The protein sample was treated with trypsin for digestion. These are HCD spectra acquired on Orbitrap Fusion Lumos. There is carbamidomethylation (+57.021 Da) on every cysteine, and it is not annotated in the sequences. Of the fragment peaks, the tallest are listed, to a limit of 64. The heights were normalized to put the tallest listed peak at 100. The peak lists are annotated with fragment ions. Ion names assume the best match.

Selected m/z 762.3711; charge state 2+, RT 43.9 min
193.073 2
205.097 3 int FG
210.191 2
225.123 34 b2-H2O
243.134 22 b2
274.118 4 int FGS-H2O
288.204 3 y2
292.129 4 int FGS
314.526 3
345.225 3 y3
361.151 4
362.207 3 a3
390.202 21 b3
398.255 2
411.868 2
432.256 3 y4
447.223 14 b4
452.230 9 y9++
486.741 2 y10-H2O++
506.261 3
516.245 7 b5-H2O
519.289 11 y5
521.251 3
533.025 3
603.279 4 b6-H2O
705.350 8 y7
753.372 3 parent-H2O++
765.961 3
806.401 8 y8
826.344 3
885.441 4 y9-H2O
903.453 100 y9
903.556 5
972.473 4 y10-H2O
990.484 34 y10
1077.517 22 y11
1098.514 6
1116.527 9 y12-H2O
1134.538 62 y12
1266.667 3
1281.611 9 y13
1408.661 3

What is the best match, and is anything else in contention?
- [Acetyl]-SLFGSSPTGESSGLR, probability 99%

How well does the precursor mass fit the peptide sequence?
The error is +0.8 ppm, given a calculated m/z of 762.3705.

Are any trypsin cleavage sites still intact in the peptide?
Missed sites: 0.

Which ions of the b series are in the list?
b2, b3 and b4.